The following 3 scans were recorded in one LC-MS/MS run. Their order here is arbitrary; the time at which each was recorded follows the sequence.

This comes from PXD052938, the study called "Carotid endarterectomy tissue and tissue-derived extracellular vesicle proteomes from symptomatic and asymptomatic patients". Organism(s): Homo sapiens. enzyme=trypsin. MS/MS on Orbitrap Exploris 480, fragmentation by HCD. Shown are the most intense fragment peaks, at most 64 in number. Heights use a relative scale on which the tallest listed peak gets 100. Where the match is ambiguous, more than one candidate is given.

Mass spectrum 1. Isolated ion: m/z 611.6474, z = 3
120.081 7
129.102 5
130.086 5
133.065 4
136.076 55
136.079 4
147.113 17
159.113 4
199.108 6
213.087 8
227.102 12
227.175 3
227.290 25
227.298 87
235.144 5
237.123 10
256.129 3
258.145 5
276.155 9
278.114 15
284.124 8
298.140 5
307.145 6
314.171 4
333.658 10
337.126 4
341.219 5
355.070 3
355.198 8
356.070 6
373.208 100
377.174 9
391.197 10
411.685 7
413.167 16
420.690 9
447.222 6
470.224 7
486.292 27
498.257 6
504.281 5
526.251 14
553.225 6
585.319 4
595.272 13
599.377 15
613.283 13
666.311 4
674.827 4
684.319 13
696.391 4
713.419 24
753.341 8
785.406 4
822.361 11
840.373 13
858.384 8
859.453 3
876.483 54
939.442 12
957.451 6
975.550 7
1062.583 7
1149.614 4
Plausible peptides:
1) PDAELSASSVYNLLPEK [99%]
Peak identities: y3+ 373.208; immonium Y 136.076; y7+ 876.483; y4+ 486.292; y6+ 713.419; y1+ 147.113; b4+ 413.167; y5+ 599.377; int YN 278.114; b5+ 526.251; b6+ 613.283; b9-H2O+ 840.373; b7+ 684.319; b6-H2O+ 595.272; int PE 227.102; b10-H2O+ 939.442; int YNL 391.197; y2+ 276.155; y3-H2O+ 355.198; b8-H2O+ 753.341; b2+ 213.087; b3+ 284.124; b9+ 858.384; y9+ 1062.583; y8+ 975.550; int PE-CO 199.108; a5+ 498.257; b10+ 957.451; y1-NH3+ 130.086; int YNLL 504.281; y2-H2O+ 258.145; y1-H2O+ 129.102; int NLL 341.219; int AEL 314.171; y6-NH3+ 696.391; b7-H2O+ 666.311; y10+ 1149.614; int LL 227.175; y7-NH3+ 859.453; a3+ 256.129
RT: 67.8 min

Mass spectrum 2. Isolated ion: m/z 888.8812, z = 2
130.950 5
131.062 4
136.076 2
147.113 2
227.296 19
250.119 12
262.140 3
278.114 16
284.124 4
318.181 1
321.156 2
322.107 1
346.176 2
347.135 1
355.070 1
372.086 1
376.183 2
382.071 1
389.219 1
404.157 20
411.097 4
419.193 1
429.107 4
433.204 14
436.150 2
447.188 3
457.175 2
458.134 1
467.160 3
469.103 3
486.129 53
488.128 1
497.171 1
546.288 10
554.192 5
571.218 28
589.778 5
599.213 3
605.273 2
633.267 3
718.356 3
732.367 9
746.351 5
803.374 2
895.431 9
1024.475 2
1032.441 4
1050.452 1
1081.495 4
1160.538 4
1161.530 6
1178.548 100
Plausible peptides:
1) NYC(triox)GLPGEYWLGNDK [90%]
Peak identities: y10+ 1178.548; b4+ 486.129; a5+ 571.218; b2+ 278.114; y4+ 433.204; a2+ 250.119; y5+ 546.288; y6+ 732.367; y7+ 895.431; y10-NH3+ 1161.530; int PGEYWL 746.351; y10++ 589.778; y9+ 1081.495; b3-H2O+ 411.097; int PGE 284.124; y10-H2O+ 1160.538; b3+ 429.107; int PGEY 447.188; int PGEYW 633.267; b5+ 599.213; y2+ 262.140; b4-NH3+ 469.103; immonium Y 136.076; y1+ 147.113; y8+ 1024.475; y3+ 376.183; a4+ 458.134; int C(triox)GL 322.107; int YC(triox)G 372.086
RT: 71.3 min

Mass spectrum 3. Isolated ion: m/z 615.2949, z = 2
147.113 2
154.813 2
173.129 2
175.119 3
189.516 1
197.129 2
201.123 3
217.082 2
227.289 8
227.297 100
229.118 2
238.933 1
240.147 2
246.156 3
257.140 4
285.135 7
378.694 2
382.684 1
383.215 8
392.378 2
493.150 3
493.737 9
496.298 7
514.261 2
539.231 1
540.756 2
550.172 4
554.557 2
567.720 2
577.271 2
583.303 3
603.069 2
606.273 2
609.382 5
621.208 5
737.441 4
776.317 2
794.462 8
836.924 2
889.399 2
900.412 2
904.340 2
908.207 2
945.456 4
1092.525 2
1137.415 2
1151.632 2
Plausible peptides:
1) HFC(triox)GGALIHAR [90%]
Peak identities: y3+ 383.215; y8+ 794.462; y4+ 496.298; b2+ 285.135; b6+ 621.208; y5+ 609.382; b5+ 550.172; a2+ 257.140; y7+ 737.441; y9+ 945.456; y1+ 175.119; b4+ 493.150; y2+ 246.156; y10+ 1092.525
RT: 25.9 min